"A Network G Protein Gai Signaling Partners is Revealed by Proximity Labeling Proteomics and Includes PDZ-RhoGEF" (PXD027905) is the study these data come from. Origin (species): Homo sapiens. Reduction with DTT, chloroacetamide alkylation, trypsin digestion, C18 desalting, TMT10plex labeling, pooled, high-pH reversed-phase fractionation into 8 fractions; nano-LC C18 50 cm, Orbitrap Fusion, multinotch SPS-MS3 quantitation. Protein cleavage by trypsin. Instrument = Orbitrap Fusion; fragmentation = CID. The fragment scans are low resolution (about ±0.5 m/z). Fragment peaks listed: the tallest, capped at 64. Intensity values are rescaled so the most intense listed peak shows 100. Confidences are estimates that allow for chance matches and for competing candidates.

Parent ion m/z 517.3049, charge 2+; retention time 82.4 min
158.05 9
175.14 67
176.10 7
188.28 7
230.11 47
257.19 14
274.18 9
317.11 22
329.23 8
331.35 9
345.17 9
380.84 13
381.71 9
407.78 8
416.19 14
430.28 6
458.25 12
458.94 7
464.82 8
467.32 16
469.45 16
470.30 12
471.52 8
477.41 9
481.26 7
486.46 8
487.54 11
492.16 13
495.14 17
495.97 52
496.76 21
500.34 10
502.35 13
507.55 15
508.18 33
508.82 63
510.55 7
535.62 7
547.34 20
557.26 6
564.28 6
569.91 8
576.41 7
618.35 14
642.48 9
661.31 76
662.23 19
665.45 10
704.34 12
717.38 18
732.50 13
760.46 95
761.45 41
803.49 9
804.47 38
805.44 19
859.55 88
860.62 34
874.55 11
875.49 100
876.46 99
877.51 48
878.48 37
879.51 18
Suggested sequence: [+229.1629]-SVMNVVR (high)
Theoretical neutral mass: 1032.5953 Da
Explained intensity: 39%
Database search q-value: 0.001
Protein match: Interferon-induced GTP-binding protein Mx2 (MX2, P20592)
Taxon: Homo sapiens
Annotation:
  760.46 b5
  859.55 b6
  661.31 b4
  175.14 y1
  761.45 b5 13C
  860.62 b6 13C
  508.18 parent-H2O(2+)
  317.11 b1
  547.34 b3
  662.23 b4 13C
  717.38 y6
  257.19 y2-NH3
  416.19 b2
  618.35 y5
  732.50 a5
  274.18 y2